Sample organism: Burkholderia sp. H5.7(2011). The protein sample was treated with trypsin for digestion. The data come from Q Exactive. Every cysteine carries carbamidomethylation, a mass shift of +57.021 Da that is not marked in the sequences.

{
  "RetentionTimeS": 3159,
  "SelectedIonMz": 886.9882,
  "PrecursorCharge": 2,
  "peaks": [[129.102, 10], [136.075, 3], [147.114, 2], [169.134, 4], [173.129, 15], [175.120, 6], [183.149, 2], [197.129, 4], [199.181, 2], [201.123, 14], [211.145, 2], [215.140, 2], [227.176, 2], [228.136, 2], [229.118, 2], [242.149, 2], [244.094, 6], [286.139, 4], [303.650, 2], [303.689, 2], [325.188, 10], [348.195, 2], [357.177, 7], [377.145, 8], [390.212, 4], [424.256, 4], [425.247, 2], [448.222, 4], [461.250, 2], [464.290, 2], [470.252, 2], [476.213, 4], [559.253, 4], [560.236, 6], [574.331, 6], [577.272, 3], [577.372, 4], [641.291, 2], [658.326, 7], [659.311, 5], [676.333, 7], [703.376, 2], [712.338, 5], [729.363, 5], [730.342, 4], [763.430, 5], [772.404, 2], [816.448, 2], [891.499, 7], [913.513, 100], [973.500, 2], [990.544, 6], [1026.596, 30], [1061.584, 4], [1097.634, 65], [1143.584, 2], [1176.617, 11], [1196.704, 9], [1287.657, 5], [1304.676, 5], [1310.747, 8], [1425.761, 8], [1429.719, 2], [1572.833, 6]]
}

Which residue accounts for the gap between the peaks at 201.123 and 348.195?
The spacing comes out at 147.072. That corresponds to phenylalanine (F), residue mass 147.068.

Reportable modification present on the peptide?
No, none.

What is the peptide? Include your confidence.
TVFDNVALPLELAGASR 0.99

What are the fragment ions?
173.129	a2
175.120	y1
183.149	int(LP-CO)
201.123	b2
211.145	int(LP)
242.149	int(LAG)
348.195	b3
377.145	int(FDN)
390.212	y4
461.250	y5
476.213	int(VFDN)
559.253	b5-H2O
560.236	b5-NH3
574.331	y6
577.272	b5
658.326	b6-H2O
659.311	b6-NH3
676.333	b6
703.376	y7
729.363	b7-H2O
730.342	b7-NH3
913.513	y9
1026.596	y10
1097.634	y11
1196.704	y12
1310.747	y13
1425.761	y14
1572.833	y15
Probable second peptide in the scan: LDGALQDAVQADIGFLK/2 at m/z 887.48, with y1 147.114, b2 229.118, b3 286.139, b4 357.177, y4 464.290, y5 577.372, y8 891.499